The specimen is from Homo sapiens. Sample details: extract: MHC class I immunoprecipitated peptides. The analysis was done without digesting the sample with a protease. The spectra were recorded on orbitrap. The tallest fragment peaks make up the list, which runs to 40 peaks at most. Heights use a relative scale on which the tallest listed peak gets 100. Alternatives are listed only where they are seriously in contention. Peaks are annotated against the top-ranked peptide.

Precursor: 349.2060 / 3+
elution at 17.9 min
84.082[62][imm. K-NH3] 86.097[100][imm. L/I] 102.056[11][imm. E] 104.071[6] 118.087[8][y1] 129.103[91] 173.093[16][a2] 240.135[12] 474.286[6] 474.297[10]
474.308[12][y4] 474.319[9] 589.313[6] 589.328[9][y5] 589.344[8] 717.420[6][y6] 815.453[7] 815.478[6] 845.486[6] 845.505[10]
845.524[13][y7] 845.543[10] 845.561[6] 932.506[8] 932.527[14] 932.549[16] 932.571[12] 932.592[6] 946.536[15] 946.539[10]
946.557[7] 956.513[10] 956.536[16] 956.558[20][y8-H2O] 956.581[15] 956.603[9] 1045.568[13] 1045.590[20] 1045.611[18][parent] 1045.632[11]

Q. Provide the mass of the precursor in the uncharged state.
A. Using (m/z − 1.00728) × 3, the mass is 1044.596 Da.

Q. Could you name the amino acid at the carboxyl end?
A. V, valine.

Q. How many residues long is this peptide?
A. A total of 9 residues.

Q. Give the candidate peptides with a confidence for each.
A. AEKKDLRSV - confident

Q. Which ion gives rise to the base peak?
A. The peak at m/z 86.097 comes from imm. L/I, that is, the immonium ion of leucine or isoleucine.

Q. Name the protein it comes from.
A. A-kinase anchor protein 3 (AKAP3, O75969), residues 585 to 593.

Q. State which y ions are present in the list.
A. y1, y4, y5, y6 and y7.